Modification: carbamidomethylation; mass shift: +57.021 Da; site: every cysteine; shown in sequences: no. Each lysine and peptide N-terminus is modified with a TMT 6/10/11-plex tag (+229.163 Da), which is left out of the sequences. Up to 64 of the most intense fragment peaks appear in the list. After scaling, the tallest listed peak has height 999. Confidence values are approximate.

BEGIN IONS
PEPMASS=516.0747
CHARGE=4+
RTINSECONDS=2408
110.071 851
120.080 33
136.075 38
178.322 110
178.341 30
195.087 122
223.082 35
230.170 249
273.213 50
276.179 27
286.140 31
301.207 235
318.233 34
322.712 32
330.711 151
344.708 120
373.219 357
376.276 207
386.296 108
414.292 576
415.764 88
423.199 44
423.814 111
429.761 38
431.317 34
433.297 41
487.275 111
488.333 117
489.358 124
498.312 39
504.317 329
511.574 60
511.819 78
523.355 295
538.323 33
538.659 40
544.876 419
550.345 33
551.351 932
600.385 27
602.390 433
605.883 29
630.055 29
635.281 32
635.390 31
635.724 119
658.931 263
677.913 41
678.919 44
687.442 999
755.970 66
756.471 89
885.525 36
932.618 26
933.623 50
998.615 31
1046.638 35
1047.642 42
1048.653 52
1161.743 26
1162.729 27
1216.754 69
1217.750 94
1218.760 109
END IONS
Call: ALHHGIDLEKIK, probability 0.99
Elemental formula: C86[13C]12H164N21[15N]3O23
Calculated monoisotopic mass: 2060.2715 Da
Precursor mass error: -0.9 ppm
Matched intensity: 81%
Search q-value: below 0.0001
Protein: Aspartate--tRNA ligase, cytoplasmic (DARS1, P14868)
Location: 442-453
Species: Homo sapiens
Order taken from the database: none
Marked peaks:
| m/z | ion |
|---|---|
| 110.071 | immonium H |
| 195.087 | int. HG |
| 230.170 | cleaved tag |
| 273.213 | a1 |
| 276.179 | b3^2 |
| 286.140 | int. GID |
| 301.207 | b1 |
| 344.708 | b4^2 |
| 373.219 | b5^2 |
| 376.276 | y1 |
| 386.296 | a2 |
| 414.292 | b2 |
| 423.199 | int. HGID |
| 423.814 | y3^2 |
| 429.761 | b6^2 |
| 487.275 | b7^2 |
| 488.333 | y4^2 |
| 489.358 | y2 |
| 504.317 | y9^3 |
| 511.574 | prec-H2O^4 |
| 511.819 | prec-NH3^4 |
| 523.355 | a3 |
| 544.876 | y5^2 |
| 551.351 | b3 |
| 602.390 | y6^2 |
| 658.931 | y7^2 |
| 687.442 | y8^2 |
| 755.970 | y9^2 |
| 756.471 | y9^2+i |

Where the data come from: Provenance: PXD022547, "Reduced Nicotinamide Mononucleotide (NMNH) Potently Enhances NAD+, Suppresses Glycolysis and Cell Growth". Species sampled: Homo sapiens. Conditions of this sample: material: cultured cells. The sample was digested using trypsin. Acquired on Orbitrap Fusion Lumos with HCD.